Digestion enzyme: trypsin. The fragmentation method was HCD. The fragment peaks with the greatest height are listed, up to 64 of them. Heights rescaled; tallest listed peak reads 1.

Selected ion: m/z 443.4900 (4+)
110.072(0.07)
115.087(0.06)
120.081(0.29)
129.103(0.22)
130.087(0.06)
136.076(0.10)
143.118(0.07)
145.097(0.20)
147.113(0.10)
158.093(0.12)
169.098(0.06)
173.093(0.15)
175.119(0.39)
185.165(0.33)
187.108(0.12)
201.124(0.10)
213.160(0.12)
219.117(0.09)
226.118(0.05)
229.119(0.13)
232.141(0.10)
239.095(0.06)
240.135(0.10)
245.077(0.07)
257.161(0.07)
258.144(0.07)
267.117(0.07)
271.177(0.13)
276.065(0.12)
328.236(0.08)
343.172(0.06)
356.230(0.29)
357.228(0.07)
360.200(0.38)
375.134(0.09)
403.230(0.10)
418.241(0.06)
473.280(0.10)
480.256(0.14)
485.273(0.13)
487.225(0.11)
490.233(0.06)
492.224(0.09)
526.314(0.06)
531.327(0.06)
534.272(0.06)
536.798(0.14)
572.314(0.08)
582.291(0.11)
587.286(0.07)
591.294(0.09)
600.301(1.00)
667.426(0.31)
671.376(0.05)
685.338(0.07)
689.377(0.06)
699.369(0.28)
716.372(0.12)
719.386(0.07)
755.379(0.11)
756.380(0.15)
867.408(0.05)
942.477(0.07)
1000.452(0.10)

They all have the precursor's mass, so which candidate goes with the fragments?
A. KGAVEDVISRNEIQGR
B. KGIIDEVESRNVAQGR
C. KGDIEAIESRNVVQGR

Answer: A
How many b and y ions does each candidate match? 12 for A, 3 for B and 3 for C.

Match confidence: fairly confident, 90%
Fragment assignments:
* 158.09 = y1-17
* 169.10 = b2-17
* 175.12 = y1
* 185.17 = internal VI-28
* 201.12 = internal IS
* 213.16 = internal VI
* 229.12 = internal VE
* 232.14 = y2
* 240.14 = b3-17
* 245.08 = internal ED
* 257.16 = b3
* 328.24 = a4
* 343.17 = y3-17
* 356.23 = b4
* 357.23 = internal ISR
* 360.20 = y3
* 473.28 = y4
* 480.26 = y8^2+
* 485.27 = b5
* 487.23 = internal SRNE
* 536.80 = y9^2+
* 582.29 = b6-18
* 600.30 = b6
* 671.38 = a7
* 699.37 = b7
* 716.37 = y6
* 942.48 = y8-17